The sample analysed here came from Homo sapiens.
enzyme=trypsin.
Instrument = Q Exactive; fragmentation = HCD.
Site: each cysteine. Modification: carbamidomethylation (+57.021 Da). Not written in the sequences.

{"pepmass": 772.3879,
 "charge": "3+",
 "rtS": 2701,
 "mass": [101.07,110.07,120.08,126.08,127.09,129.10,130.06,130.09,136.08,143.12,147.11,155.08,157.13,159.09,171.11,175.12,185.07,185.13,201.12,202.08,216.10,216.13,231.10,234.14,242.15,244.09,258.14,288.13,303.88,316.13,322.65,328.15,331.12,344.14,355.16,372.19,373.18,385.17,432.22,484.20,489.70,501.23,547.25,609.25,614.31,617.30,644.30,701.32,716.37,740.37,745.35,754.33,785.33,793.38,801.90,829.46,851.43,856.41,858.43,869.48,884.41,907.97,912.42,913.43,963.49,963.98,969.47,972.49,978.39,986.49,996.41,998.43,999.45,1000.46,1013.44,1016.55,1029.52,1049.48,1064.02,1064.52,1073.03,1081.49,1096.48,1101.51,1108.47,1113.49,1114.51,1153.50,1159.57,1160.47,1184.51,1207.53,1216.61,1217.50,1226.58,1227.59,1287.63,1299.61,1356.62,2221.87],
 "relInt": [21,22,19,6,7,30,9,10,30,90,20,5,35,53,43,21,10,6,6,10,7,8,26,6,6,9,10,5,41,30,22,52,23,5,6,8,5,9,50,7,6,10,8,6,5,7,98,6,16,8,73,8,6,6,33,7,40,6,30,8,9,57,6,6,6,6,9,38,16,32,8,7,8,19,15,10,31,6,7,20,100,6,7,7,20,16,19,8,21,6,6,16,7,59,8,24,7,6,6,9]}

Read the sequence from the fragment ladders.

The precursor's neutral mass is 2314.142 Da, given m/z 772.3879 and charge 3+.

y ions: C-terminus first, starting mass water plus a proton (19.018):
y1 175.12: +156.10 = R
y3 432.22: +257.10 = a gap that could be A + W, or C(+57.02) + P, or E + Q
y4 547.25: +115.03 = D
y5 644.30: +97.05 = P
y6 745.35: +101.05 = T
y7 858.43: +113.08 = L/I
y8 986.49: +128.06 = Q
y9 1101.51: +115.02 = D
y11 1299.61: +198.10 = a gap that could be P + T
Beyond the last y ion, up to the whole peptide (MH+): 1015.54 = a stretch that the mass alone does not identify

We read the b series from the N-terminus, starting from a proton (1.007):
b2 171.11: +170.10 = a gap that could be A + V, or G + L/I
b3 258.14: +87.03 = S
b4 372.19: +114.05 = N
b5 501.23: +129.04 = E
b6 614.31: +113.08 = L/I
b8 869.48: +255.17 = a gap that could be R + V
b9 1016.55: +147.07 = F

Together the steps give (170.10 Da)SNEL(255.17 Da)F(198.10 Da)DQLTPD(257.10 Da)R, with each open stretch written as its mass. Leu and Ile weigh the same, so both are written L.

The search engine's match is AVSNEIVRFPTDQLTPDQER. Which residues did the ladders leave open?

Gap 170.10 -> AV (170.106)
Gap 255.17 -> VR (255.170)
Gap 198.10 -> PT (198.100)
Gap 257.10 -> QE (257.101)
Its calculated mass is 2314.155 Da, and the precursor gives 2314.142.

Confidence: probable
What each peak is:
  1073.03 y18++
  644.30 y5
  143.12 a2
  745.35 y6
  907.97 y15++
  432.22 y3
  171.11 b2
  851.43 y14++
  972.49 y16++
  801.90 y13++
  986.49 y8
  1029.52 y17++
  858.43 y7
  331.12 internal SNE
  322.65 y5++
  175.12 y1
  101.07 imm Q
  1064.52 y18-NH3++
  120.08 imm F
  501.23 b5
  202.08 internal SN
  258.14 b3
  1016.55 b9
  244.09 internal NE
  969.47 y8-NH3
  372.19 b4
  547.25 y4
  869.48 b8
  484.20 b5-NH3
  1101.51 y9
  1064.02 y18-H2O++
  963.98 y16-NH3++
  793.38 y13-NH3++
  1299.61 y11
  242.15 internal QL
  963.49 y16-H2O++
  355.16 b4-NH3
  373.18 y6++
  614.31 b6